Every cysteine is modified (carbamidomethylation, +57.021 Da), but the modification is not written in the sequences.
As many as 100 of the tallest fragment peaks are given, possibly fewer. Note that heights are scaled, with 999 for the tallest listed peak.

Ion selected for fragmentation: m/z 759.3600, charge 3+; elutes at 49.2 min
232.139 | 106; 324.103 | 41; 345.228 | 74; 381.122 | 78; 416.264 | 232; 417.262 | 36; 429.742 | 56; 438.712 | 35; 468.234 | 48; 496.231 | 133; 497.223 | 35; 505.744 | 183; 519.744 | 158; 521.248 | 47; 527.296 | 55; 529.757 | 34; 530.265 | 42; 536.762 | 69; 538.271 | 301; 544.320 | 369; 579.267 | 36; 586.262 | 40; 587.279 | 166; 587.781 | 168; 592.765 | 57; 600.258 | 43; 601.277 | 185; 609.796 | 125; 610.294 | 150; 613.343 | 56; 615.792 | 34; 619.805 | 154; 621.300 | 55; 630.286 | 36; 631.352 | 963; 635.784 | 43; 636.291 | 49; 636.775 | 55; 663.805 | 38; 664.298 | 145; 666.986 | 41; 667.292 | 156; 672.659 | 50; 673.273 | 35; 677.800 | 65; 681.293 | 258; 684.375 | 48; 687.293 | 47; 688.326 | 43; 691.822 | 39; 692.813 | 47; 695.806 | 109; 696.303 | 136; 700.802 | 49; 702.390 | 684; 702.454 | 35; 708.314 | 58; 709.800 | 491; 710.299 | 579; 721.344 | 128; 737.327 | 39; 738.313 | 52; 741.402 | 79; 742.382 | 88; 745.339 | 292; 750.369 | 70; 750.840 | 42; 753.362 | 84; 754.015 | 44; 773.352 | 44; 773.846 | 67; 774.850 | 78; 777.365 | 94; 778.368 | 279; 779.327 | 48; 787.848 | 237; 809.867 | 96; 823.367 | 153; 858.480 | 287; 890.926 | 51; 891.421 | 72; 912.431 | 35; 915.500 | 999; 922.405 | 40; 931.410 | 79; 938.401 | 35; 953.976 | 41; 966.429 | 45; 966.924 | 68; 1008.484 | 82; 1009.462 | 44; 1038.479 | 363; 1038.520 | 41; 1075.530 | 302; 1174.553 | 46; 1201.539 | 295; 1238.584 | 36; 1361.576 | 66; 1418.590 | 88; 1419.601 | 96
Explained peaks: 915.500 (y10); 631.352 (y6); 702.390 (y7); 710.299 (b13^2+ isotope); 709.800 (b13^2+); 544.320 (y5); 1038.479 (b10); 1075.530 (y11); 538.271 (y11^2+); 1201.539 (b11); 858.480 (y9); 778.368 (b8); 681.293 (b12^2+); 787.848 (b15^2+); 416.264 (y4); 601.277 (b11^2+); 519.744 (b10^2+); 619.805 (y12^2+); 823.367 (b16^2+); 496.231 (b5); 721.344 (b7); 232.139 (y2); 1419.601 (b13 isotope); 1418.590 (b13); 742.382 (y8-NH3); 753.362 (parent-H2O^3+); 741.402 (y8-H2O); 381.122 (YCG internal); 345.228 (y3); 891.421 (y17^2+ isotope); 750.369 (a8); 966.924 (b19^2+ isotope); 1361.576 (b12); 592.765 (b11-NH3^2+); 613.343 (y6-H2O); 429.742 (y9^2+); 527.296 (y5-NH3); 890.926 (y17^2+); 700.802 (b13-H2O^2+); 468.234 (a5); 684.375 (y7-H2O); 779.327 (b15-NH3^2+); 692.813 (y13-NH3^2+); 966.429 (b19^2+); 324.103 (YC internal); 922.405 (b18-NH3^2+); 1238.584 (y12); 529.757 (y11-NH3^2+)
Call: GGFPHPQGPYYCGVGASQALGR (secure, 99%)
Mods: only the fixed ones
Elemental formula: C101H146N30O29S
Calculated mass: 2275.0593 Da
Precursor error: -0.5 ppm
Matched intensity: 71%
Observed mass: 2275.058 Da
Order taken from the database: G1-H5, P6-Q7, P9-Y10, V14-G15, G21-R22

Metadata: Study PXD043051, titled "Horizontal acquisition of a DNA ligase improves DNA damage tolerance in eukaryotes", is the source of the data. organism=Adineta vaga. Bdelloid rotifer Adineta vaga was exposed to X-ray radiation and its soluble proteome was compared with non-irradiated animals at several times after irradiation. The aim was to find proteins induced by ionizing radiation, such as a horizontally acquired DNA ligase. Sample conditions: material: whole animal soluble protein extract. Proteolytic enzyme: trypsin. The instrument in this experiment was timsTOF Pro.